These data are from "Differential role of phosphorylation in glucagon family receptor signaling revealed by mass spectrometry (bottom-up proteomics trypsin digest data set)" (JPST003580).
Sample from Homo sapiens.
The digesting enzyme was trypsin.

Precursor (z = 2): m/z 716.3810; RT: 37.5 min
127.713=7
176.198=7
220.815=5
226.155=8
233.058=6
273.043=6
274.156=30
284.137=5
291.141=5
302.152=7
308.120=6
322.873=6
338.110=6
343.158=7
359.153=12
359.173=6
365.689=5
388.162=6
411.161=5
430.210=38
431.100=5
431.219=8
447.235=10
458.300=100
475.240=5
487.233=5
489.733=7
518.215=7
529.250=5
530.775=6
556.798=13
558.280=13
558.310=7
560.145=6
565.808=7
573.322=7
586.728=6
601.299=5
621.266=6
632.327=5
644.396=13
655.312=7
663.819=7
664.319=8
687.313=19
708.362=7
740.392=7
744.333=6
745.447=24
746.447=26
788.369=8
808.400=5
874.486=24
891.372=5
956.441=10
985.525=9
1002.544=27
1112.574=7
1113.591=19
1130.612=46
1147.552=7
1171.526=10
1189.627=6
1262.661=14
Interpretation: (cam)-IMQQETSVPTLK (fair, 75%)
Marked peaks:
274.156	a(2)
284.137	b(2)-H2O
302.152	b(2)
430.210	b(3)
458.300	y(4)
556.798	y(10)-H2O++
558.280	b(4)
565.808	y(10)++
644.396	y(6)
687.313	b(5)
745.447	y(7)
788.369	b(6)
874.486	y(8)
956.441	b(8)-H2O
985.525	y(9)-NH3
1002.544	y(9)
1112.574	y(10)-H2O
1113.591	y(10)-NH3
1130.612	y(10)